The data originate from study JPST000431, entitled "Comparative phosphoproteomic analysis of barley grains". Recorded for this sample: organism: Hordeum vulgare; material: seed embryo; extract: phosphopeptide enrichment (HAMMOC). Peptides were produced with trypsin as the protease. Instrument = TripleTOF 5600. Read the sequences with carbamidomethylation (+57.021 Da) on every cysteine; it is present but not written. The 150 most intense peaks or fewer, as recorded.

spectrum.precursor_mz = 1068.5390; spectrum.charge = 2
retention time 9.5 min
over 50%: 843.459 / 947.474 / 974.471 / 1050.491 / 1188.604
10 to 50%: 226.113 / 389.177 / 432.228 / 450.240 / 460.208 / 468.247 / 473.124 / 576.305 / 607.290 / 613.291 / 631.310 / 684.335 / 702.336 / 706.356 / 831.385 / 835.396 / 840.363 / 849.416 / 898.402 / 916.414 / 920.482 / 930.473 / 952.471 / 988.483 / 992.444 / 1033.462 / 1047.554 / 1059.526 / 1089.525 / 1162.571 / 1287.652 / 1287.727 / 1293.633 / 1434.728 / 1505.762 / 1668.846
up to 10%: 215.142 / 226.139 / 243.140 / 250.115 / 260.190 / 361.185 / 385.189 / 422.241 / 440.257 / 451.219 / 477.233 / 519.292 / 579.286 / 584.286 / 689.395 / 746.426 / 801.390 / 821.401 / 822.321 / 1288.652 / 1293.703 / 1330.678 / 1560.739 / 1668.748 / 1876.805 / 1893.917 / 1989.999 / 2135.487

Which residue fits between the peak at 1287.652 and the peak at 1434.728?
It works out to 147.076, which fits phenylalanine (F) (residue mass 147.068).

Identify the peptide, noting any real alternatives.
ELPGAYAFVVDMPGLGSGDIK 0.99

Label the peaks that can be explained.
y19++ (947.474), y9+ (843.459), y12+ (1188.604), y11+ (1089.525), y13+ (1287.652), y14+ (1434.728), b8+ (849.416), y15+ (1505.762), b10+ (1047.554), b7+ (702.336), b6+ (631.310), b12+ (1293.633), b11+ (1162.571), y6+ (576.305), prec-H2O++ (1059.526), b5-H2O+ (450.240), b9-H2O+ (930.473), b7-H2O+ (684.335), b6-H2O+ (613.291), y16+ (1668.846), b5+ (468.247), PGAYAF internal (607.290), a2+ (215.142), y7+ (689.395), b20+ (1989.999), y19+ (1893.917), y13+ M+1 (1288.652)

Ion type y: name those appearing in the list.
y6, y7, y9, y11, y12, y13, y14, y15, y16 and y19.

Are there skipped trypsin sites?
Zero missed sites.